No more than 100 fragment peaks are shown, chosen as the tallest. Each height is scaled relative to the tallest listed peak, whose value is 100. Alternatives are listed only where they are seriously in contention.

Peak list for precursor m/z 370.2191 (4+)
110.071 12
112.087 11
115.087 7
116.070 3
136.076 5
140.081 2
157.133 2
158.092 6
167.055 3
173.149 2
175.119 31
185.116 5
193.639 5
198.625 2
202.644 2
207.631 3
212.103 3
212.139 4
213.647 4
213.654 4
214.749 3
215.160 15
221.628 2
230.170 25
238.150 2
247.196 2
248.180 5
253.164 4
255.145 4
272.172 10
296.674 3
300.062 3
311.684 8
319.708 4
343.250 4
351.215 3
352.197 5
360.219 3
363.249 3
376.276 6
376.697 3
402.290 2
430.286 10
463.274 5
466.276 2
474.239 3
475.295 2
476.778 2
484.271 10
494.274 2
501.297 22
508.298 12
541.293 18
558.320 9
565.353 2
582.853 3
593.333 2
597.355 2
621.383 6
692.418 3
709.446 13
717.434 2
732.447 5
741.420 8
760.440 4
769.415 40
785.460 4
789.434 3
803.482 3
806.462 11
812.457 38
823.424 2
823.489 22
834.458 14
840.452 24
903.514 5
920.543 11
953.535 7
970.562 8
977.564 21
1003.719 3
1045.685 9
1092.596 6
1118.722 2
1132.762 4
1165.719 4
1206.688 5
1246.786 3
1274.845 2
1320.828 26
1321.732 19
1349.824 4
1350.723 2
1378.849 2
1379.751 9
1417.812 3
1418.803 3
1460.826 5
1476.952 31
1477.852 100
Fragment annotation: 1477.85 -> precursor, 769.42 -> b5, 812.46 -> a6, 175.12 -> y1, 230.17 -> whole tag, 840.45 -> b6, 823.49 -> y7, 501.30 -> b2, 977.56 -> y9, 541.29 -> b3-17, 709.45 -> y6, 508.30 -> y4-17, 112.09 -> immonium R-17, 920.54 -> y8, 806.46 -> y7-17, 272.17 -> y2, 484.27 -> b2-17, 558.32 -> b3, 741.42 -> a5, 953.54 -> b7, 1092.60 -> y10, 158.09 -> y1-17, 621.38 -> y5-17, 185.12 -> y3^2, 1206.69 -> b9, 193.64 -> b1^2, 352.20 -> y3-17, 903.51 -> y8-17, 255.15 -> y2-17, 319.71 -> y5^2, 692.42 -> y6-17, 351.22 -> y3-18, 376.70 -> b5-17^2, 823.42 -> b6-17
Interpretation: (tmt)-RDGPNALRPPR
Assignment confidence: 0.99
Alternative assignments: nothing close
Molecular formula: C60[13C]4H109N22[15N]O17
Theoretical neutral mass: 1476.8476 Da
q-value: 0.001
Protein match: Potassium-transporting ATPase alpha chain 1 (ATP4A, P20648)
Measured neutral mass: 1476.847 Da
Peptide ends: one end was not made by the enzyme
Order not fixed by the main ion series: none

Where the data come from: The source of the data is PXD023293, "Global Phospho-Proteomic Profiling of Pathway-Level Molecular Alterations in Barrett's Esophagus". Organism of origin: Homo sapiens. The sample: material: esophageal biopsy; multiplexed: Barrett's esophagus, paired adjacent normal and non-Barrett's control biopsies. Proteolysis was carried out with trypsin. Instrument: Q Exactive HF-X. Peaks come from MaxQuant's processed lists, in which most multiply charged fragments are given as 1+.